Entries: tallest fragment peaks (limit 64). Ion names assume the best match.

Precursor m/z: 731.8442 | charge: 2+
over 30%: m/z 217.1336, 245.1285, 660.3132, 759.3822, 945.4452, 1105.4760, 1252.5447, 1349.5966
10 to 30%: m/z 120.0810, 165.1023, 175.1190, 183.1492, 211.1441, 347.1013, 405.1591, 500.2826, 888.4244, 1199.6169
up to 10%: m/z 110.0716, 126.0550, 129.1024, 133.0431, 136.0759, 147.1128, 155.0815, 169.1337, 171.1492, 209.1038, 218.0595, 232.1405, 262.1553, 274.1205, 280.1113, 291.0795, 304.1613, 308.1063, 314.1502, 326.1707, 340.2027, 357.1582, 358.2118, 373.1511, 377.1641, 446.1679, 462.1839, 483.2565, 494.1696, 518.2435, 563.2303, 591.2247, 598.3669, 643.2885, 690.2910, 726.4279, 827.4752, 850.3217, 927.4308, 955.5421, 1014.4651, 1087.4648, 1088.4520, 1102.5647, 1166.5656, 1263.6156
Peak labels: 175.1190 -> y_1 +R, 304.1613 -> y_2 +E, 500.2826 -> y_4 +PV, 660.3132 -> y_5 +C(+57.02), 759.3822 -> y_6 +V, 888.4244 -> y_7 +E, 945.4452 -> y_8 +G, 1105.4760 -> y_9 +C(+57.02), 1252.5447 -> y_10 +F, 1349.5966 -> y_11 +P, 211.1441 -> b_2 +IP, 358.2118 -> b_3 +F, 518.2435 -> b_4 +C(+57.02), 483.2565 -> y_4-NH3, 643.2885 -> y_5-NH3, 927.4308 -> y_8-H2O, 1087.4648 -> y_9-H2O, 1088.4520 -> y_9-NH3, 340.2027 -> b_3-H2O, 183.1492 -> a_2, 217.1336 -> internal PF-CO, 218.0595 -> internal C(+57.02)G, 245.1285 -> internal PF, 280.1113 -> internal FC(+57.02)-CO, 308.1063 -> internal FC(+57.02), 326.1707 -> internal PVE, 347.1013 -> internal C(+57.02)GE, 357.1582 -> internal VC(+57.02)P, 405.1591 -> internal PFC(+57.02), 446.1679 -> internal C(+57.02)GEV, 462.1839 -> internal PFC(+57.02)G, 494.1696 -> internal FC(+57.02)GE, 591.2247 -> internal PFC(+57.02)GE, 690.2910 -> internal PFC(+57.02)GEV, 120.0810 -> imm(F), 133.0431 -> imm(C(cam))
Possible identities: {"IPFC(+57.02)GEVC(+57.02)PVER": "99%"}
Elemental formula: C63H99N17O19S2
Calculated monoisotopic mass: 1461.6745 Da
Precursor mass error: -0.4 ppm
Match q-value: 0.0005
Precursor neutral mass: 1461.674 Da

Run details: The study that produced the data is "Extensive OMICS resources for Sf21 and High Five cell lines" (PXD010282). Species in the dataset: Spodoptera frugiperda and Trichoplusia ni. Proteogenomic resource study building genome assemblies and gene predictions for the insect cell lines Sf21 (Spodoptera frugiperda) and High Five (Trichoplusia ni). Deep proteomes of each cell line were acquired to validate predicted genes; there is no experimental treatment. Proteins were subjected to digestion with trypsin. Peaks come from MaxQuant's processed lists, in which most multiply charged fragments are given as 1+.